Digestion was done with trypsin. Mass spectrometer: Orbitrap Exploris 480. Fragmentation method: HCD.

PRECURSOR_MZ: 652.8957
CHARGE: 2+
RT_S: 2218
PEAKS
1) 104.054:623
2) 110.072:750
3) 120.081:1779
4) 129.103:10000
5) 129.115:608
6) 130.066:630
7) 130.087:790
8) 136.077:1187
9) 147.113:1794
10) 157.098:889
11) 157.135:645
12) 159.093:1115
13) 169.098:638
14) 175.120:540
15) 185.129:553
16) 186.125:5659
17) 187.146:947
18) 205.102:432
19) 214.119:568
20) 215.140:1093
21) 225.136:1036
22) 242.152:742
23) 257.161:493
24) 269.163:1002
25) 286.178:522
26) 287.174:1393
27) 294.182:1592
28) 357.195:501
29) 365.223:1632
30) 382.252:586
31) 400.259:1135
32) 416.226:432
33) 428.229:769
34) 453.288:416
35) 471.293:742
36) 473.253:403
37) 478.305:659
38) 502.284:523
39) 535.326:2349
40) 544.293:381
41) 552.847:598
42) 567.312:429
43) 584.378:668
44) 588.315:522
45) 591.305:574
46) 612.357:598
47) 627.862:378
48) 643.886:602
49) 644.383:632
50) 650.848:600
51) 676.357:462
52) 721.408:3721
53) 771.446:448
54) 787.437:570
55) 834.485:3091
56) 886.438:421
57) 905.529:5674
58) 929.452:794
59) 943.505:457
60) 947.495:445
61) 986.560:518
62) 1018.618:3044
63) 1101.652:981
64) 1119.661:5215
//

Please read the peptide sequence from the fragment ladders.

Precursor at m/z 652.8957 and 2+, hence neutral mass 1303.777 Da.

Take water plus a proton (19.018) as the start and read the y series from the C-terminus:
y1 147.113: +128.095 = K
y2 294.182: +147.069 = F
y3 365.223: +71.041 = A
y4 478.305: +113.082 = L/I
y5 535.326: +57.021 = G
y6 721.408: +186.082 = W
y7 834.485: +113.077 = L/I
y8 905.529: +71.044 = A
y9 1018.618: +113.089 = L/I
y10 1119.661: +101.043 = T
Interval from the last y ion to the full peptide (MH+): 185.12 = tentatively G + K, order unknown

The b ions, taken from the N-terminus, build up from a proton (1.007):
b2 186.125: +185.118 = tentatively G + K, order unknown
b3 287.174: +101.049 = T
b4 400.259: +113.085 = L/I
b5 471.293: +71.034 = A
b6 584.378: +113.085 = L/I

So far the sequence reads {185.118}TLALWGLAFK, with masses in place of the unread parts. Any L could be I.

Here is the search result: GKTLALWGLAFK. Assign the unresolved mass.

The gap of 185.118 is GK, calculated 185.116.
Its calculated mass is 1303.765 Da, and the precursor gives 1303.777.

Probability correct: 99%
Ions assigned: imm. F = 120.081, y1-H2O = 129.103, y1-NH3 = 130.087, y1 = 147.113, int. LA-CO = 157.135, imm. W = 159.093, b2-NH3 = 169.098, int. LA = 185.129, b2 = 186.125, int. TL-CO = 187.146, int. TL = 215.140, int. GLA = 242.152, b3-H2O = 269.163, int. TLA = 286.178, b3 = 287.174, y2 = 294.182, int. LWG = 357.195, y3 = 365.223, b4-H2O = 382.252, b4 = 400.259, int. ALWG = 428.229, b5-H2O = 453.288, b5 = 471.293, y4 = 478.305, y5 = 535.326, b6 = 584.378, precursor-H2O(2+) = 643.886, precursor-NH3(2+) = 644.383, y6 = 721.408, y7 = 834.485, y8 = 905.529, y9 = 1018.618, y10-H2O = 1101.652, y10 = 1119.661